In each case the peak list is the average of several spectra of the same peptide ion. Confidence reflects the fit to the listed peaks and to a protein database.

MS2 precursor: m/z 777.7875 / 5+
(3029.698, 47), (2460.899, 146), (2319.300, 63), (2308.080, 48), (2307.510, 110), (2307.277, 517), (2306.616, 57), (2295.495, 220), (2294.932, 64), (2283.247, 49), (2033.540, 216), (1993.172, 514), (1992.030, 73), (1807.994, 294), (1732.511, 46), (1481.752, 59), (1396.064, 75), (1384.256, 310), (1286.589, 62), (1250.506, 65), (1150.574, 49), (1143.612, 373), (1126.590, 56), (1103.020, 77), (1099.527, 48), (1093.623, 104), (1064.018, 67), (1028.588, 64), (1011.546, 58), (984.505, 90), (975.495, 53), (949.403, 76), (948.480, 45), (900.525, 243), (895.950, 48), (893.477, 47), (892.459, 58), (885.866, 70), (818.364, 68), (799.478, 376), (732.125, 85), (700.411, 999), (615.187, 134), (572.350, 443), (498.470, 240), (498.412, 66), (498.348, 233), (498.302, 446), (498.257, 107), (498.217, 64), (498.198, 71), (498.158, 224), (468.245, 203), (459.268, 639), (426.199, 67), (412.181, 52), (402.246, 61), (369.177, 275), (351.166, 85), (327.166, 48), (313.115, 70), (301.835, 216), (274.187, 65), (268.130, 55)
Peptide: TPTTVN(+0.98)GGTVHFKGEVVN(+0.98)AAC(+57.02)AVDAGSVDQTVQLGQVR - 0.60 or anything else - 0.40
Interpreted peaks: {"y2": 274.19, "y3": 402.25, "y4": 459.27, "y5": 572.35, "y6": 700.41, "y7": 799.48, "y8": 900.53, "y9": 1028.59, "y10-17": 1126.59, "y10": 1143.61}

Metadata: Material from Escherichia coli was analysed. Fragmentation by HCD.